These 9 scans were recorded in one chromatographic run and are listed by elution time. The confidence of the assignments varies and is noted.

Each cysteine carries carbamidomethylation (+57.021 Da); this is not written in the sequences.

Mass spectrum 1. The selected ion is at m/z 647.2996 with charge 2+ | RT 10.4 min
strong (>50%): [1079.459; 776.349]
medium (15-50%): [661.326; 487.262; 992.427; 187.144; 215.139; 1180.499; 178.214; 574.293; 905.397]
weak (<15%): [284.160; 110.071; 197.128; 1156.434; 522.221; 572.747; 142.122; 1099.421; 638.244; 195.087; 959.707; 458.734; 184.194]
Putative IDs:
#1 ITSSEDSSPSQR (0.99)
Modified residues: none | Formula: C50H84N16O24 | Intensity explained: 81% | Bonds covered: 8 of 11 | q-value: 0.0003
Peak labels:
ion	m/z
a2	187.14
b2-H2O	197.13
b2	215.14
b3-H2O	284.16
y4	487.26
y5	574.29
y6	661.33
y7	776.35
y8	905.40
y9	992.43
y10	1079.46
y11	1180.50

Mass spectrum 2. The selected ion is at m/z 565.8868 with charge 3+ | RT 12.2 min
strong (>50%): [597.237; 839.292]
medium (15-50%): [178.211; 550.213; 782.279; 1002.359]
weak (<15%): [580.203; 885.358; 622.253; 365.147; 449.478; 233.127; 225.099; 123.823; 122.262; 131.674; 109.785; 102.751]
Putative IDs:
#1 SHSGNNPYGCEECGK (0.90)
Modified residues: only the fixed ones | Formula: C66H98N22O27S2 | Intensity explained: 72% | Bonds covered: 6 of 14 | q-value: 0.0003
Peak labels:
ion	m/z
b2	225.10
y9 2+	550.21
b6-NH3	580.20
b6	597.24
y5	622.25
y6	782.28
y7	839.29
y8	1002.36

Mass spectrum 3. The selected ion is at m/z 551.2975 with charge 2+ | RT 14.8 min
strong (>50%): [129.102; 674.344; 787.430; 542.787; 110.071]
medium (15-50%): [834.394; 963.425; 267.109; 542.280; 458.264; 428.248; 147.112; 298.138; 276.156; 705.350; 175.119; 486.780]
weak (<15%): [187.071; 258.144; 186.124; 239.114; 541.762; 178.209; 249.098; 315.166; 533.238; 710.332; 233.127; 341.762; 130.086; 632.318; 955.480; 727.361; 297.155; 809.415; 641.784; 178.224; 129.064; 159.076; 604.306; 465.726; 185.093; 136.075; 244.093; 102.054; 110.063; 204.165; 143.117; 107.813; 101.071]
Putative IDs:
#1 EGKIGNQVEK (0.99)
Modified residues: none | Formula: C46H80N14O17 | Intensity explained: 61% | Bonds covered: 7 of 9 | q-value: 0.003
Peak labels:
ion	m/z
imm(Q)	101.07
a1	102.05
y1-H2O	129.10
y1-NH3	130.09
y1	147.11
a2	159.08
internal-GK	186.12
b2	187.07
y2-H2O	258.14
y2	276.16
b3-H2O	297.16
b3-NH3	298.14
b3	315.17
b4	428.25
y8 2+	458.26
y9 2+	486.78
precursor-NH3 2+	542.79
y6	674.34
b7-NH3	710.33
b7	727.36
y7	787.43
b8-NH3	809.42
b9	955.48

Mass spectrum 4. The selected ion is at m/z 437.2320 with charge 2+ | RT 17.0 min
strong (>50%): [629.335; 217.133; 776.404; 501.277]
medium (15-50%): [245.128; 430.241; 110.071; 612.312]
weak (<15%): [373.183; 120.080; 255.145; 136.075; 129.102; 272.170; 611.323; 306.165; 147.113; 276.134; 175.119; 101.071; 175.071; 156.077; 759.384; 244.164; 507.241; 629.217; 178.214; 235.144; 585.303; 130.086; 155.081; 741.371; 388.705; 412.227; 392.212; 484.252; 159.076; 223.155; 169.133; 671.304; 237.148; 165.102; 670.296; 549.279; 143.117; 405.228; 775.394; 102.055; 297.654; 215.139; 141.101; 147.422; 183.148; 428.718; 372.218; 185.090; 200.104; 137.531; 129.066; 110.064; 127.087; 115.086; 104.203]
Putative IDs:
#1 PFQAGTPR (0.99)
Modified residues: none | Formula: C39H60N12O11 | Intensity explained: 78% | Bonds covered: 6 of 7 | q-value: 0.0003
Peak labels:
ion	m/z
imm(Q)	101.07
imm(F)	120.08
internal-AG	129.07
internal-GT	159.08
y1	175.12
internal-QA	200.10
a2	217.13
b2	245.13
y2-NH3	255.15
y2	272.17
internal-FQ	276.13
y6-H2O 2+	306.17
b3	373.18
y7 2+	388.71
y4-H2O	412.23
precursor-NH3 2+	428.72
y4	430.24
y5-NH3	484.25
y5	501.28
y6-H2O	611.32
y6-NH3	612.31
y6	629.34
y7	776.40

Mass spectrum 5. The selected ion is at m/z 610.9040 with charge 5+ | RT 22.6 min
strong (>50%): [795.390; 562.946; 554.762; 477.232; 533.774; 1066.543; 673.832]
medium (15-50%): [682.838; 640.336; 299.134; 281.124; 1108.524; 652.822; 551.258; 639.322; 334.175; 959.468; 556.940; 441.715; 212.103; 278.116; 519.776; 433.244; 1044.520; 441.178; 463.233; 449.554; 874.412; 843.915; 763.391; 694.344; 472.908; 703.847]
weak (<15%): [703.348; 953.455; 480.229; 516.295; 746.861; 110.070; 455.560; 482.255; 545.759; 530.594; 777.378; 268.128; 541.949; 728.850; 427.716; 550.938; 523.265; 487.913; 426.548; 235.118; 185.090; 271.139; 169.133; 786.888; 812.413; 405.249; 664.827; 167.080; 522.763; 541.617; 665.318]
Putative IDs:
#1 PGSTAHPPHAIPNSPPSTPVPHSM(ox)PPSPSR (0.90)
Modified residues: oxidation on M24 | Formula: C133H204N40O41S | Intensity explained: 80% | Bonds covered: 14 of 29 | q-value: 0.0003
Peak labels:
ion	m/z
imm(H)	110.07
internal-SP-H2O	167.08
internal-SP	185.09
internal-PN	212.10
internal-HP	235.12
internal-PNS-H2O	281.12
internal-PNS	299.13
b13 3+	426.55
b9 2+	441.72
b14 3+	455.56
b10 2+	477.23
internal-PSTPV	482.26
b15 3+	487.91
internal-PPHAI	516.30
y10-CH4SO 2+	522.76
a6	523.27
y15 3+	530.59
b11 2+	533.77
y10-H2O 2+	545.76
b6	551.26
y10 2+	554.76
y16 3+	562.95
b13 2+	639.32
y6	640.34
y12 2+	652.82
b14-H2O 2+	673.83
b14 2+	682.84
y13-H2O 2+	694.34
y13 2+	703.35
y13 2+ isotope	703.85
y14 2+	746.86
y15-CH4SO 2+	763.39
y15 2+	795.39
y16 2+	843.92
y8	874.41
b10	953.46
b29 3+	959.47
y10-CH4SO	1044.52
b11	1066.54
y10	1108.52

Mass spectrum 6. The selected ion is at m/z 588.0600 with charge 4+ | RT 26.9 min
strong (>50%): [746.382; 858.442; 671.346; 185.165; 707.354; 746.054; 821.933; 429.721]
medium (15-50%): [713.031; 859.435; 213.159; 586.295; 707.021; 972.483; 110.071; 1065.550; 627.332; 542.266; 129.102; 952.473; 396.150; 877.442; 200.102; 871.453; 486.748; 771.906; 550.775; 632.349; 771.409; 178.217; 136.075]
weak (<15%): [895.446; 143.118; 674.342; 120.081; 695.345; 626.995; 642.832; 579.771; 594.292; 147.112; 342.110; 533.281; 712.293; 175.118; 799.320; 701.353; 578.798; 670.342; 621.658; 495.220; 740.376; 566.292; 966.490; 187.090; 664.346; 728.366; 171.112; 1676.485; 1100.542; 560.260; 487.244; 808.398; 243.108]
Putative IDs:
#1 IVEEHVTSLGLAQNPENQSRK (0.99)
Modified residues: none | Formula: C99H165N31O35 | Intensity explained: 79% | Bonds covered: 15 of 20 | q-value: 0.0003
Peak labels:
ion	m/z
imm(H)	110.07
y1-H2O	129.10
internal-LG-CO	143.12
y1	147.11
internal-LG	171.11
a2	185.17
internal-AQ	200.10
b2	213.16
internal-QN	243.11
internal-EEH	396.15
y7 2+	429.72
y8 2+	486.75
y8 2+ isotope	487.24
internal-VEEH	495.22
b10 2+	533.28
y9-NH3 2+	542.27
y9 2+	550.78
y10 2+	586.30
y17 3+	627.00
y5	632.35
y11 2+	642.83
y12 2+	671.35
b6	707.35
y19 3+	713.03
y20 3+	746.05
b14 2+	746.38
y14 2+	771.41
y14 2+ isotope	771.91
b7	808.40
y15 2+	821.93
y7	858.44
b16 2+	859.44
y16 2+	871.45
b8-H2O	877.44
b8	895.45
y8	972.48
b10	1065.55
y9	1100.54

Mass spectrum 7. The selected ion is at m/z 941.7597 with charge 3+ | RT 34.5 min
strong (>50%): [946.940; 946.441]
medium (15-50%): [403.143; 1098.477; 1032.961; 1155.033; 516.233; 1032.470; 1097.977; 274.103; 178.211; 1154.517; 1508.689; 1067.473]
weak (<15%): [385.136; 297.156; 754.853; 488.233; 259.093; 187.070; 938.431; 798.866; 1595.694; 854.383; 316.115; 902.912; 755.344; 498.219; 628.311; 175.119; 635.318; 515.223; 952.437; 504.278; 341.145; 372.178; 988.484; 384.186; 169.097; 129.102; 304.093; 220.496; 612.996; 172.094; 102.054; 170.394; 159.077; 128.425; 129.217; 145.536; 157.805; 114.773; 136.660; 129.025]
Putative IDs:
#1 SGEEIIMGDPAQSPESKDSTEMSLER (0.99)
Modified residues: none | Formula: C114H187N31O48S2 | Intensity explained: 85% | Bonds covered: 13 of 25 | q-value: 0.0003
Peak labels:
ion	m/z
imm(E)	102.05
internal-GE-CO	159.08
internal-PA	169.10
y1	175.12
internal-GE	187.07
internal-EE	259.09
b3	274.10
internal-PAQ	297.16
internal-MGD	304.09
internal-GEE	316.12
internal-GDPA	341.15
internal-EEI	372.18
internal-PAQS	384.19
b4-H2O	385.14
b4	403.14
a5	488.23
b5-H2O	498.22
y4	504.28
b5	516.23
y5	635.32
y13 2+	754.85
y13 2+ isotope	755.34
y17 2+	946.44
y17 2+ isotope	946.94
y8	952.44
y19 2+	1032.47
y19 2+ isotope	1032.96
y9	1067.47
y20 2+	1097.98
y20 2+ isotope	1098.48
y21 2+	1154.52
y21 2+ isotope	1155.03
y13	1508.69
y14	1595.69

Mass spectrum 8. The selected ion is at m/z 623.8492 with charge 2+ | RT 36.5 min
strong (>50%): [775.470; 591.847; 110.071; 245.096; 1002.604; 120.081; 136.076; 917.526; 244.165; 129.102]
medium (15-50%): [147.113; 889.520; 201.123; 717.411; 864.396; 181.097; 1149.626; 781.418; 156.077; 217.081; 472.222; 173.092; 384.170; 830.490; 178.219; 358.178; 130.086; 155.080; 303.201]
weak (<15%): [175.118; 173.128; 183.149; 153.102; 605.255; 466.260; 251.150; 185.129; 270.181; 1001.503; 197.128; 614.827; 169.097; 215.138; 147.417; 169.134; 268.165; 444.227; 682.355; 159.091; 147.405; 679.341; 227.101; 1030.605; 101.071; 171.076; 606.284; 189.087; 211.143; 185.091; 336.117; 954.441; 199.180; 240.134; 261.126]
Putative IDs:
#1 PM(ox)LNPIVYGVK (0.99)
Modified residues: oxidation on M2 | Formula: C58H95N13O15S | Intensity explained: 48% | Bonds covered: 9 of 10 | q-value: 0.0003
Peak labels:
ion	m/z
y1-H2O	129.10
y1-NH3	130.09
imm(Y)	136.08
y1	147.11
b2-CH4SO	181.10
b2	245.10
y3	303.20
b3	358.18
a4	444.23
y4	466.26
b4	472.22
precursor-CH4SO 2+	591.85
precursor-H2O 2+	614.83
b6	682.36
y7	775.47
b7	781.42
y8	889.52
b9	1001.50
y9	1002.60
y10	1149.63

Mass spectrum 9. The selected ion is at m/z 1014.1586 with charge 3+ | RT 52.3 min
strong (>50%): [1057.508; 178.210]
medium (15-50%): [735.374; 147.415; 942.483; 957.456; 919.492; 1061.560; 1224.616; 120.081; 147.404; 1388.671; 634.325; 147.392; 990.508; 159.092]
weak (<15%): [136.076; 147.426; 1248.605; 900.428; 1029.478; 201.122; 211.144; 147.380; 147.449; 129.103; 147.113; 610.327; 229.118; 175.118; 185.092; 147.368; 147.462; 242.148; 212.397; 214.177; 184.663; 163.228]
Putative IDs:
#1 DLAARAMNVDPSFWNQYAAAITN(deam)GLAMK (0.80)
Peak labels:
ion	m/z
imm(F)	120.08
y1-H2O	129.10
imm(Y)	136.08
y1	147.11
imm(W)	159.09
internal-PS	185.09
a2	201.12
b2	229.12
internal-GLA	242.15
y6	634.33
y7	735.37
y16 2+	900.43
y9	919.49
b9	942.48
y10	990.51
b10	1057.51
y11	1061.56
y12	1224.62
y23-H2O 2+	1248.61
b13	1388.67

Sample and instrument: Conditions of this sample: run type: standard; material: synthetic tryptic peptide pool. The instrument in this experiment was Orbitrap Fusion ETD; ions were fragmented by HCD. Material: synthetic peptides.